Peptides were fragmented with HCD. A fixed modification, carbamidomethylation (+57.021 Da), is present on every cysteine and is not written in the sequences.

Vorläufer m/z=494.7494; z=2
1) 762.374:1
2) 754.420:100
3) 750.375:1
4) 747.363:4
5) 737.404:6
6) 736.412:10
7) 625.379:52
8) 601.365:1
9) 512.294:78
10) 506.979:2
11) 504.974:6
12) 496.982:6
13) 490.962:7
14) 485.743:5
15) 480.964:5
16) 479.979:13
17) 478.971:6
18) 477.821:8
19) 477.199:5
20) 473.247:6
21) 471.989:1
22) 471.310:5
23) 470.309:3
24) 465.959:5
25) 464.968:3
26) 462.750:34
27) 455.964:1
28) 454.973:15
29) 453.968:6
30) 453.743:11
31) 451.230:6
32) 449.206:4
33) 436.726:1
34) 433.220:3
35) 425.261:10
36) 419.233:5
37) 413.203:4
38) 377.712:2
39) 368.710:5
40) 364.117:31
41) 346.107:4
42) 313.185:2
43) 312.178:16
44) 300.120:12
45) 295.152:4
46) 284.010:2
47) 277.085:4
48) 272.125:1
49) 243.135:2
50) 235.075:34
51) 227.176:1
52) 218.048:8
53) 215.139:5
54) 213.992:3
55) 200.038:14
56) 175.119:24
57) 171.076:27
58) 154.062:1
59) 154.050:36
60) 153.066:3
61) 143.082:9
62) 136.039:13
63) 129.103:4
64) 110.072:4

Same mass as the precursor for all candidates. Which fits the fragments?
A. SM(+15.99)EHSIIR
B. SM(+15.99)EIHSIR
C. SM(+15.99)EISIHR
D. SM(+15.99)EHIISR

Best fit: C
Matched b and y ions per candidate: 7 for A, 9 for B, 11 for C and 7 for D.

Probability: 0.99
Peak annotations: 175.119 [y1] | 312.178 [y2] | 425.261 [y3] | 512.294 [y4] | 625.379 [y5] | 754.420 [y6] | 377.712 [y6^2] | 451.230 [y7^2] | 235.075 [b2] | 364.117 [b3] | 477.199 [b4] | 295.152 [y2-NH3] | 736.412 [y6-H2O] | 368.710 [y6-H2O^2] | 419.233 [y7-CH4SO^2] | 171.076 [b2-CH4SO] | 300.120 [b3-CH4SO] | 346.107 [b3-H2O] | 413.203 [b4-CH4SO] | 750.375 [b7-CH4SO] | 449.206 [a4] | 462.750 [precursor-CH4SO^2] | 485.743 [precursor-H2O^2] | 215.139 [internal EI-CO] | 243.135 [internal EI] | 277.085 [internal M(+15.99)E] | 110.072 [H immonium]